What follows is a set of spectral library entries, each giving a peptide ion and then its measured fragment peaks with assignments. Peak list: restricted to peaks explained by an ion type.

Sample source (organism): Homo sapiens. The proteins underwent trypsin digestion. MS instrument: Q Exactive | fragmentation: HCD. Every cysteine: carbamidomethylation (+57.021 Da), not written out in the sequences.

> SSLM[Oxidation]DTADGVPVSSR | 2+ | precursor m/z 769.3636
mass_to_charge:169.134 height:18 label:internal VP-CO,
mass_to_charge:175.071 height:5 label:b(2),
mass_to_charge:175.120 height:17 label:y(1),
mass_to_charge:197.130 height:7 label:internal VP,
mass_to_charge:263.070 height:17 label:internal M[Oxidation]D,
mass_to_charge:270.145 height:22 label:b(3)-H2O,
mass_to_charge:288.156 height:9 label:b(3),
mass_to_charge:349.182 height:8 label:y(3),
mass_to_charge:435.193 height:10 label:b(4),
mass_to_charge:545.305 height:100 label:y(5),
mass_to_charge:701.393 height:50 label:y(7),
mass_to_charge:816.422 height:32 label:y(8),
mass_to_charge:887.464 height:29 label:y(9),
mass_to_charge:988.510 height:20 label:y(10),
mass_to_charge:1103.528 height:25 label:y(11)
ID confidence: 99%

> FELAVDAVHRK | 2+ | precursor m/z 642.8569
mass_to_charge:102.056 height:5 label:Imm-E,
mass_to_charge:110.072 height:26 label:Imm-H,
mass_to_charge:120.081 height:62 label:Imm-F,
mass_to_charge:129.103 height:39 label:y(1)-H2O,
mass_to_charge:130.086 height:9 label:y(1)-NH3,
mass_to_charge:147.113 height:17 label:y(1),
mass_to_charge:157.134 height:4 label:internal LA-CO,
mass_to_charge:185.129 height:15 label:internal LA,
mass_to_charge:249.123 height:60 label:a(2),
mass_to_charge:277.119 height:100 label:b(2),
mass_to_charge:284.196 height:3 label:internal LAV,
mass_to_charge:303.215 height:10 label:y(2),
mass_to_charge:305.693 height:3 label:y(5)^2,
mass_to_charge:314.170 height:8 label:internal ELA,
mass_to_charge:390.202 height:32 label:b(3),
mass_to_charge:412.739 height:3 label:y(7)^2,
mass_to_charge:440.273 height:11 label:y(3),
mass_to_charge:448.257 height:13 label:y(8)^2,
mass_to_charge:461.239 height:13 label:b(4),
mass_to_charge:504.802 height:12 label:y(9)^2,
mass_to_charge:539.339 height:13 label:y(4),
mass_to_charge:569.324 height:4 label:y(10)^2,
mass_to_charge:610.383 height:25 label:y(5),
mass_to_charge:725.405 height:39 label:y(6),
mass_to_charge:824.475 height:24 label:y(7),
mass_to_charge:895.510 height:32 label:y(8),
mass_to_charge:1008.594 height:25 label:y(9)
ID confidence: 99%